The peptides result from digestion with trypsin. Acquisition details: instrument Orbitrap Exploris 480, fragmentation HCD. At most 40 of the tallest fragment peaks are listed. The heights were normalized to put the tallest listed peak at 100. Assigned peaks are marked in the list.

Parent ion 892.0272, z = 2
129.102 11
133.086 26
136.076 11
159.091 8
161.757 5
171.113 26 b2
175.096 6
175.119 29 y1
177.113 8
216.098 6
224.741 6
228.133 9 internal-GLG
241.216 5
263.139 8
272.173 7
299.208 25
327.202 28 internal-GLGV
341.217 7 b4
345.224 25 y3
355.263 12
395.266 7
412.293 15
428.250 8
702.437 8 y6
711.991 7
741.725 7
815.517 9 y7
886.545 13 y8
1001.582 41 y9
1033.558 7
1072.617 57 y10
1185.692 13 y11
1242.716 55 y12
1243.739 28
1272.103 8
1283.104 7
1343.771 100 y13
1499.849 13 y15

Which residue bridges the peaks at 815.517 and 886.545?
The gap is 71.028, which matches alanine (A), residue mass 71.037.

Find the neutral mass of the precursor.
1782.040 Da, from (m/z − 1.00728) × 2.

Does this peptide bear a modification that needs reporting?
No modification to report.

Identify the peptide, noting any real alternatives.
- IGLGVTGLADALLMLGLR 99%

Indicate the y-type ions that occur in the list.
y1, y3, y6, y7, y8, y9, y10, y11, y12, y13 and y15.

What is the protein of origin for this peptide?
Vitamin B12-dependent ribonucleotide reductase (Pden_0951, A1B0L8), residues 340 to 357.

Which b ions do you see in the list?
b2 and b4.

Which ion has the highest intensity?
Peak m/z 1343.771 -> y13: the last 13 residues (TGLADALLMLGLR), charge 1+.